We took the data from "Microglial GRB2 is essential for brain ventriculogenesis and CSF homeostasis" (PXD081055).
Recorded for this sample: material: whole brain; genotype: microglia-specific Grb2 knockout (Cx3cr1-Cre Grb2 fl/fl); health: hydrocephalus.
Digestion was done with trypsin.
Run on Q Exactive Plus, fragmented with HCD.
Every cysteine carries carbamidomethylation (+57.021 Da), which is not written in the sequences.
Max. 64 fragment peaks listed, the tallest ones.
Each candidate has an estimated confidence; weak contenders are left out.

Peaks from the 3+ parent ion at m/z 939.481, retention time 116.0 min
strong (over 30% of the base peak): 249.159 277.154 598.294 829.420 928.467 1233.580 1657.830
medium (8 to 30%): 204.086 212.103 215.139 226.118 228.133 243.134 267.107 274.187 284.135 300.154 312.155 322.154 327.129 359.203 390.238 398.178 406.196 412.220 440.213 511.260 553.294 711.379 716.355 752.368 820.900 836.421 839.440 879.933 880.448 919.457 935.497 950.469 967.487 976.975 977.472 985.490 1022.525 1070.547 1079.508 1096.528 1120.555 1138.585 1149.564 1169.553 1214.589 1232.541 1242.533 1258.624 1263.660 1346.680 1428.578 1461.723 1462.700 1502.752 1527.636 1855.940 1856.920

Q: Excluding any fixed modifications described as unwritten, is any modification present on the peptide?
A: No.

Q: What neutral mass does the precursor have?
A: The expression (m/z − 1.00728) × 3 evaluates to 2815.421 Da.

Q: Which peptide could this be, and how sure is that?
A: LYLEGTGINPTPVDLHEQQLSLNQH [99%]

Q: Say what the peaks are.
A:
  212.103 int. NP
  215.139 int. LE-CO
  228.133 int. IN
  243.134 int. LE
  249.159 a2
  267.107 y2-NH3
  277.154 b2
  284.135 y2
  300.154 int. LEG
  312.155 int. PVD
  390.238 b3
  398.178 y3
  406.196 int. YLE
  511.260 y4
  598.294 y5
  711.379 y6
  716.355 b7-H2O
  820.900 y14-NH3++
  829.420 y14++
  839.440 y7
  879.933 y15++
  919.457 y16-H2O++
  928.467 y16++
  950.469 y8-NH3
  967.487 y8
  976.975 y17-NH3++
  977.472 y17-NH3++ M+1
  985.490 y17++
  1070.547 y19++
  1079.508 y9-NH3
  1096.528 y9
  1149.564 y21++
  1233.580 y10
  1258.624 b23-NH3++
  1346.680 y11
  1461.723 y12
  1657.830 y14
  1855.940 y16

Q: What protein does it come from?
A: NAD kinase 2, mitochondrial (Nadk2, Q8C5H8), residues 212 to 236.

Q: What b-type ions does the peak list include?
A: b2 and b3.

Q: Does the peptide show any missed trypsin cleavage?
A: Missed sites: 0.

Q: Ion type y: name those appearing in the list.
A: y2, y3, y4, y5, y6, y7, y8, y9, y10, y11, y12, y14, y15, y16, y17, y19 and y21.